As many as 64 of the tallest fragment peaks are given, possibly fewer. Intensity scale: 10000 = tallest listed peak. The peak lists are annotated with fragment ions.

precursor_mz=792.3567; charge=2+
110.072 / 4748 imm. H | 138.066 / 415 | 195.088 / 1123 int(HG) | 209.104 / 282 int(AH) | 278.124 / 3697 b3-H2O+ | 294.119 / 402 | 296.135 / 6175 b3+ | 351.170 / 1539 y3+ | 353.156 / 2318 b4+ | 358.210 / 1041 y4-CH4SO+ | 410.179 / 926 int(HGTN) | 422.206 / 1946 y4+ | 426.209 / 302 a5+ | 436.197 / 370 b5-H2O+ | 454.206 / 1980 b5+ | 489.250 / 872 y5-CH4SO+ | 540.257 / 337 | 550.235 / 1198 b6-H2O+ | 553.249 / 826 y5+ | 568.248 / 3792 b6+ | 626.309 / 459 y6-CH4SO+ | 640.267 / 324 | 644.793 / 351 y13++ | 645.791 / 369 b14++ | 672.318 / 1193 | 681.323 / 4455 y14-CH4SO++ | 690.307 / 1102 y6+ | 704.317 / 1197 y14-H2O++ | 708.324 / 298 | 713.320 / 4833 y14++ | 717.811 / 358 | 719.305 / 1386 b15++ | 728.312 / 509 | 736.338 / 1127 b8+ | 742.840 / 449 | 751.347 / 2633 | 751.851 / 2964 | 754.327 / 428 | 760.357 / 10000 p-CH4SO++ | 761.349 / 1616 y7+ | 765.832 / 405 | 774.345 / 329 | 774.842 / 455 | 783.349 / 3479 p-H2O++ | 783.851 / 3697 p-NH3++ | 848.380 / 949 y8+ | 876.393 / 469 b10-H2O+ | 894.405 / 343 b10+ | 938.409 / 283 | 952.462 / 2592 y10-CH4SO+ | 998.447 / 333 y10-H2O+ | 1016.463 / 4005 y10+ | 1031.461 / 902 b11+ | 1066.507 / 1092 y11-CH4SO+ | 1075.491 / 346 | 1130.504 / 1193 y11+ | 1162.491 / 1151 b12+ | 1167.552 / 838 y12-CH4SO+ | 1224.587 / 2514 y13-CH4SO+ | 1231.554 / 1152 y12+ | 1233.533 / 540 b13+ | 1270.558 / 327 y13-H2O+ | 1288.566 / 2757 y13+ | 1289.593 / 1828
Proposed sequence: SAHGTNPASAHMAGM[Oxidation]K
Posterior probability: 0.99
Calculated monoisotopic mass: 1582.6980 Da
Precursor error: +0.5 ppm
Protein match: Glycine dehydrogenase (decarboxylating), mitochondrial (GLDC, P23378)
Protein positions: 649-664
Organism: Homo sapiens
Observed mass: 1582.699 Da
Stretches of unproven order: S1-A2, P7-A8

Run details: Sampled organism(s): Homo sapiens. The sample: method: Q Exactive, LC-MS/MS. Digest: trypsin. Which fragmentation method? HCD.